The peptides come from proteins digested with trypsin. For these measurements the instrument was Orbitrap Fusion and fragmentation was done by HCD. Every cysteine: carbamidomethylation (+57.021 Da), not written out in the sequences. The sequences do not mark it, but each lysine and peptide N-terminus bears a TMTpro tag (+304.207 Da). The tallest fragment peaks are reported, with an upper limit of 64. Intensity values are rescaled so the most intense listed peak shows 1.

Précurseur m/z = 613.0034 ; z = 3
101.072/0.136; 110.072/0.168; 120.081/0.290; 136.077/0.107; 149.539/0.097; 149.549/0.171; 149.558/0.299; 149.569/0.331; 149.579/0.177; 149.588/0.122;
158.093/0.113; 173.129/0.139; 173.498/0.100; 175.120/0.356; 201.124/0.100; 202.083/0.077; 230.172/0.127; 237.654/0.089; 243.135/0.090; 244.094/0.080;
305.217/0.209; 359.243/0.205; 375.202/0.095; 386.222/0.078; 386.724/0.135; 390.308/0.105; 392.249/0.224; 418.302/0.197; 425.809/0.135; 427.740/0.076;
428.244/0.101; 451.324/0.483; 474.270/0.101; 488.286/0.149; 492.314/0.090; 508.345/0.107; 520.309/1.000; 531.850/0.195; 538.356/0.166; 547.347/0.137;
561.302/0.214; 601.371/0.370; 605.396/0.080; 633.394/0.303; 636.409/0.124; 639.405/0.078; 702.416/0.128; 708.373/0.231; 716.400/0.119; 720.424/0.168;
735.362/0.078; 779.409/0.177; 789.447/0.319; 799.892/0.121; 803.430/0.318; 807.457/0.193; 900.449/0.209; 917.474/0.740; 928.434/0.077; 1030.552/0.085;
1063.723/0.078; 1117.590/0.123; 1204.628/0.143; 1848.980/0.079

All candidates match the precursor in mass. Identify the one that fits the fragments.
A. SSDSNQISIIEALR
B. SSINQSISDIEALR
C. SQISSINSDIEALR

C, which is SQISSINSDIEALR. For the b and y ions, the match counts are 5 for A, 7 for B and 15 for C.

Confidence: 0.99
Peak assignments: 101.072 is Imm-Q, 158.093 is y1-NH3, 173.129 is IS-CO internal, 175.120 is y1, 201.124 is IS internal, 202.083 is NS internal, 243.135 is IE internal, 305.217 is whole tag, 359.243 is y3, 392.249 is b1, 488.286 is y4, 492.314 is a2, 520.309 is b2, 601.371 is y5, 605.396 is a3, 633.394 is b3, 702.416 is b4-H2O, 716.400 is y6, 720.424 is b4, 789.447 is b5-H2O, 803.430 is y7, 807.457 is b5, 900.449 is y8-NH3, 917.474 is y8, 1030.552 is y9, 1117.590 is y10, 1204.628 is y11